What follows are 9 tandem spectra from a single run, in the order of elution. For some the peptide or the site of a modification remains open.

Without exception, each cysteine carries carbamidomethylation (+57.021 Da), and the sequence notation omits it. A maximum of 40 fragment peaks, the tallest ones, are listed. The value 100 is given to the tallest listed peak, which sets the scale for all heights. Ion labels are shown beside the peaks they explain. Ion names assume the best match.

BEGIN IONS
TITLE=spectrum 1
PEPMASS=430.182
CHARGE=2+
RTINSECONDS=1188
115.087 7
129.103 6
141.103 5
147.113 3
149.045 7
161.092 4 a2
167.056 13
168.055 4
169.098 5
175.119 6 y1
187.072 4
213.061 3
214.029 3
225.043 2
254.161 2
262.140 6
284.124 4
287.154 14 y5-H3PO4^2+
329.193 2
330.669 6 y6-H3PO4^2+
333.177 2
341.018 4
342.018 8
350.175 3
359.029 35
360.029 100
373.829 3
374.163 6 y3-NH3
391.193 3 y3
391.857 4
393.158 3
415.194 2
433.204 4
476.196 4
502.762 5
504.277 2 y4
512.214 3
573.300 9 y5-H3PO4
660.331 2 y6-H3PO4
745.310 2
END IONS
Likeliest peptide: TSS[+79.9663]LTDR 98%
Modifications: phosphorylation on S3
Intensity explained: 17%
Protein: Long-chain-fatty-acid--CoA ligase ACSBG1 (ACSBG1, Q96GR2)
Precursor neutral mass: 858.349 Da

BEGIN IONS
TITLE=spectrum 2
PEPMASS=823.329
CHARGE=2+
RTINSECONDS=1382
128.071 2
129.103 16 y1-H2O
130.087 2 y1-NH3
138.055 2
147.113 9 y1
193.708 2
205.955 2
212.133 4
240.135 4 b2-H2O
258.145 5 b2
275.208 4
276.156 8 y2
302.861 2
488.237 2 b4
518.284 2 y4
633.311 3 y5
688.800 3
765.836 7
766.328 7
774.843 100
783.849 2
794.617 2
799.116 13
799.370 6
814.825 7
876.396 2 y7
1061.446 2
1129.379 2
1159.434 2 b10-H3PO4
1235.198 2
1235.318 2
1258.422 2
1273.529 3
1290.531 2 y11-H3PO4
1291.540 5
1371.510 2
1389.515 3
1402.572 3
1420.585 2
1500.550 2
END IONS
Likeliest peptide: KETES[+79.9663]DQDDEIEK 95%
Modifications: phosphorylation on S5
Intensity explained: 23%
Protein: Ankyrin-3 (ANK3, Q12955)
Precursor neutral mass: 1644.643 Da

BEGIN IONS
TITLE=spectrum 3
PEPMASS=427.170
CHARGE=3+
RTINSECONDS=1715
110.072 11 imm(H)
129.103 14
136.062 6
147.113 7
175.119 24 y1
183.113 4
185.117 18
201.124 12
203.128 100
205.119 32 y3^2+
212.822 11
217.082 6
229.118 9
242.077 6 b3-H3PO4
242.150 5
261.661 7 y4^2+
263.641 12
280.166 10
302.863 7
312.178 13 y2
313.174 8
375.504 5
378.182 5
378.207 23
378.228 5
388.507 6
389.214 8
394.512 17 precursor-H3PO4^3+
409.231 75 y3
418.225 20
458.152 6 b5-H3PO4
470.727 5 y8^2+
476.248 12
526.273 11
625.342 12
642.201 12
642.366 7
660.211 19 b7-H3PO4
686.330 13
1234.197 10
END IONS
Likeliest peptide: GS[+79.9663]DSESDLPHR 90%
Modifications: phosphorylation on S2
Intensity explained: 36%
Protein: LIM and calponin homology domains-containing protein 1 (LIMCH1, Q9UPQ0)
Precursor neutral mass: 1278.488 Da

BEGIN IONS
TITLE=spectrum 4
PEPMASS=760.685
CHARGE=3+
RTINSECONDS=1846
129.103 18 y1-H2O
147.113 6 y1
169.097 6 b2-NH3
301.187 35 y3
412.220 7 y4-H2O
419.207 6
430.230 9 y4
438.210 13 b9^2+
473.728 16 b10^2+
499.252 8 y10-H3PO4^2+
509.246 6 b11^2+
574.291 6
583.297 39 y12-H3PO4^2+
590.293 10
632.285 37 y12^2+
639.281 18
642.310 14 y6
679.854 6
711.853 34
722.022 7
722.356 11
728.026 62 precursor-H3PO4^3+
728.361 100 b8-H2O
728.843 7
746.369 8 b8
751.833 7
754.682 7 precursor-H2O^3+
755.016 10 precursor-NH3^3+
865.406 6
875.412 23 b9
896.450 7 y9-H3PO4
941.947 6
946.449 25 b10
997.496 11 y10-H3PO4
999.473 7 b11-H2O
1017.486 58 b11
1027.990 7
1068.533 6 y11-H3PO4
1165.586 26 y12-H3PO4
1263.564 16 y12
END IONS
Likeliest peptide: KGEGTTTAEAAPATGS[+79.9663]KPDEPGK 90%; else KGEGTTTAEAAPAT[+79.9663]GSKPDEPGK 10%
Modifications: phosphorylation on S16
Intensity explained: 81%
Protein: Neuromodulin (GAP43, P17677)
Precursor neutral mass: 2279.033 Da

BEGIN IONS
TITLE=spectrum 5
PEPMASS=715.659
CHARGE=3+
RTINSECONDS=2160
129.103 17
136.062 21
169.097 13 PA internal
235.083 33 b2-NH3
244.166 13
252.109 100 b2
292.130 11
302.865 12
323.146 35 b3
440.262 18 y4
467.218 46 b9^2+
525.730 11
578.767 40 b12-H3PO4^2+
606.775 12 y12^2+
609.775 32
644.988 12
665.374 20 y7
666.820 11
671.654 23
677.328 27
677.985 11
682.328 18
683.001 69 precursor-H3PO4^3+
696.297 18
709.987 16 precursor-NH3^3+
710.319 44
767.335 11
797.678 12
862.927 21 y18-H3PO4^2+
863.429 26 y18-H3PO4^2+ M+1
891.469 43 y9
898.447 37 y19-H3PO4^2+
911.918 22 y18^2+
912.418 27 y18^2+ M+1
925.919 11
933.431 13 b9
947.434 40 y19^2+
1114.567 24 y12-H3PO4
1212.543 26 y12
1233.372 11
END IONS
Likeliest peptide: NHAGGQRPDPGS[+79.9663]PEGPAPPAR 90%
Modifications: phosphorylation on S12
Intensity explained: 68%
Protein: GTP-binding protein REM 2 (REM2, Q8IYK8)
Precursor neutral mass: 2143.955 Da

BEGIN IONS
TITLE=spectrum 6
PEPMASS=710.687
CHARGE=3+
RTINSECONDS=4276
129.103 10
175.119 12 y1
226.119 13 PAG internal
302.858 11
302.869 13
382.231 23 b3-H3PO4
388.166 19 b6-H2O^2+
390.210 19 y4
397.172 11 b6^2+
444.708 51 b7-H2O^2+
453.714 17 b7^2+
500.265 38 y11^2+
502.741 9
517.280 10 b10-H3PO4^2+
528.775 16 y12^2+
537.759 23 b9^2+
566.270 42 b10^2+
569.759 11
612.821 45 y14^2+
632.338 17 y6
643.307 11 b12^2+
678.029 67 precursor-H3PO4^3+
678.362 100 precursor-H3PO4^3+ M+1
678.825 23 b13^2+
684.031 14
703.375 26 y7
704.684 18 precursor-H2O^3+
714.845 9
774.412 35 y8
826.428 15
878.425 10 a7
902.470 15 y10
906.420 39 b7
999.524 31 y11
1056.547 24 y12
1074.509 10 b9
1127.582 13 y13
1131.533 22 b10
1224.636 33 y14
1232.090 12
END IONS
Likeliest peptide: RRS[+79.9663]PESLPAGPGAAALEGGTR 95%
Modifications: phosphorylation on S3
Intensity explained: 89%
Protein: Cystin-1 (CYS1, Q717R9)
Precursor neutral mass: 2129.039 Da

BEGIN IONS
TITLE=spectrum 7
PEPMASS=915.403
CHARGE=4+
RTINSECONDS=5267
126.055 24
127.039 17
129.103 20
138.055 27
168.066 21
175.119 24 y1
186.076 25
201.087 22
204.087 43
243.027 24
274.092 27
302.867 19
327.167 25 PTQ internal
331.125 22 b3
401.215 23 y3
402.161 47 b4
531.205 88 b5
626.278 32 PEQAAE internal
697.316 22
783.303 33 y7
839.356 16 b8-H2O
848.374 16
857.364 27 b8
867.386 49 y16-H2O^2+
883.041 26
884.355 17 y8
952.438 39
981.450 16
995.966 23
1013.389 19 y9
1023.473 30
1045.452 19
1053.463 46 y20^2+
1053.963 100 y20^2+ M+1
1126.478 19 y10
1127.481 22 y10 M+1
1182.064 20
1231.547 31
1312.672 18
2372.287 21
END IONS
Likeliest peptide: DSQAEPTQPEQAAEAPAEGGPQTNQLETGASS[+79.9663]PER 65%; else DSQAEPTQPEQAAEAPAEGGPQTNQLETGAS[+79.9663]SPER 25%
Protein: Zinc finger and BTB domain-containing protein 20 (ZBTB20, Q9HC78)
Precursor neutral mass: 3657.583 Da

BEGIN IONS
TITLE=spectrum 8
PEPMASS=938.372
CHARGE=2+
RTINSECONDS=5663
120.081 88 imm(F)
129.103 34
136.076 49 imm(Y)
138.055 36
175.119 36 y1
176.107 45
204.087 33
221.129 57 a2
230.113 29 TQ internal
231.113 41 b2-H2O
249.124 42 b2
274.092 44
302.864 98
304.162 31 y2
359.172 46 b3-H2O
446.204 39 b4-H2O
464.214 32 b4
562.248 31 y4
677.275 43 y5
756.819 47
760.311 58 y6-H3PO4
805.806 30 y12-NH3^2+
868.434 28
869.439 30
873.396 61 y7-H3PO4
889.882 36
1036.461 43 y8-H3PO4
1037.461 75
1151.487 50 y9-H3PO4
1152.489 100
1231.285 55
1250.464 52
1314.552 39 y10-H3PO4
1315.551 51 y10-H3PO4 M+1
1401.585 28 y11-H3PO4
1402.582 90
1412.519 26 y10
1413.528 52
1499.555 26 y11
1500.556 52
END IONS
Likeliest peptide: FTQSYDYLT[+79.9663]DEEER 99%
Modifications: phosphorylation on T9
Intensity explained: 52%
Protein: RUN domain-containing protein 3A (RUNDC3A, Q59EK9)
Precursor neutral mass: 1874.729 Da

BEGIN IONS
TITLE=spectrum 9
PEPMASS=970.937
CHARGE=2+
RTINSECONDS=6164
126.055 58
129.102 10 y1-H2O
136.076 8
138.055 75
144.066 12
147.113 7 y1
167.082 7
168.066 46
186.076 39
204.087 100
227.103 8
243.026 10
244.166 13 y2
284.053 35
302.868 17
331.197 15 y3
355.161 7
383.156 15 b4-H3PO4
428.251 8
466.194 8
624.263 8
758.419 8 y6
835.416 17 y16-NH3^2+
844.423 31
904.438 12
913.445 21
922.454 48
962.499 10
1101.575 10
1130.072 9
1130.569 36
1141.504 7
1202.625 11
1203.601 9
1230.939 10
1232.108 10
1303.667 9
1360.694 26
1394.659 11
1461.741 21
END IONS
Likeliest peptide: S[+79.9663]SPETGTTGDVAWQISPK 35%; else SSPETGTT[+79.9663]GDVAWQISPK 20%; else SSPETGT[+79.9663]TGDVAWQISPK 15%; else SS[+79.9663]PETGTTGDVAWQISPK 10%
Protein: Protein prune homolog 2 (PRUNE2, Q8WUY3)
Precursor neutral mass: 1939.859 Da

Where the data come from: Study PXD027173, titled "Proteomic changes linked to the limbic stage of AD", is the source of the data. The origin of the sample is Homo sapiens. Postmortem brain regions affected in the limbic stage of Alzheimer's disease (Braak III-IV) were compared with control brains by global proteomics, acetylation stoichiometry and phosphoproteomics. The regions are total hippocampus, CA1, entorhinal cortex and perirhinal cortex. Only 7 runs are deposited here, all from Alzheimer's disease tissue, mostly phosphoproteome runs. Experimental condition: material: brain tissue, entorhinal cortex; clinical group: Alzheimer's disease (Braak stage III-IV); extract: Fe(III)-IMAC phosphopeptide enrichment. Digestion enzyme: trypsin. How were the spectra acquired? On Q Exactive HF, using HCD.